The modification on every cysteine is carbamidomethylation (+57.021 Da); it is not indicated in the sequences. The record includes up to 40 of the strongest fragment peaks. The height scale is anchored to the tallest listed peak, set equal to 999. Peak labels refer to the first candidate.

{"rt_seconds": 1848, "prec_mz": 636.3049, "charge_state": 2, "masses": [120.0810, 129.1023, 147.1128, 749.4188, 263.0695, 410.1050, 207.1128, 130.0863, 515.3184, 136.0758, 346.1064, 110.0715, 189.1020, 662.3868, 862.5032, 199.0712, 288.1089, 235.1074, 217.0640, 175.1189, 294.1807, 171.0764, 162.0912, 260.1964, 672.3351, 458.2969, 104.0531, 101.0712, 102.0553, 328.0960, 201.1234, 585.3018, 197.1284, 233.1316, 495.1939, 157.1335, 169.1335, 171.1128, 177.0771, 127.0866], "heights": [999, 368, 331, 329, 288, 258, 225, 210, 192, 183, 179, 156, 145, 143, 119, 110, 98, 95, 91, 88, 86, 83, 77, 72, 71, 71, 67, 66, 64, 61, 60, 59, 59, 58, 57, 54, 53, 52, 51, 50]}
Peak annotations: y1 (147.1128) | y2 (260.1964) | y4 (458.2969) | y5 (515.3184) | y6 (662.3868) | y7 (749.4188) | y8 (862.5032) | b2 (263.0695) | b3 (410.1050) | y1-H2O (129.1023) | y1-NH3 (130.0863) | b2-CH4SO (199.0712) | b3-CH4SO (346.1064) | int(IS) (201.1234) | int(SF-CO) (207.1128) | int(SF) (235.1074) | Imm-M (104.0531) | Imm-F (120.0810)
Possible peptides: {"M(ox)DM(ox)ISFGPTIK": "near certain"}
PTMs: oxidation on M1 and oxidation on M3 | Chemical formula: C55H90N12O18S2 | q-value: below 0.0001 | From protein: Cytosol non-specific dipeptidase (VSAL_I0973, B6EIE7) | Protein's organism: Aliivibrio salmonicida | Measured neutral mass: 1270.595 Da | Order taken from the database: M1-D2, P8-T9

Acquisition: The analysed material came from Aliivibrio salmonicida LFI1238. Conditions of this sample: strain: LFI1238; medium: minimal medium with 1% beta-chitin as sole carbon source; time: mid-exponential phase. Peptides were generated by digestion with trypsin. The instrument was Q Exactive, and the fragmentation method was HCD.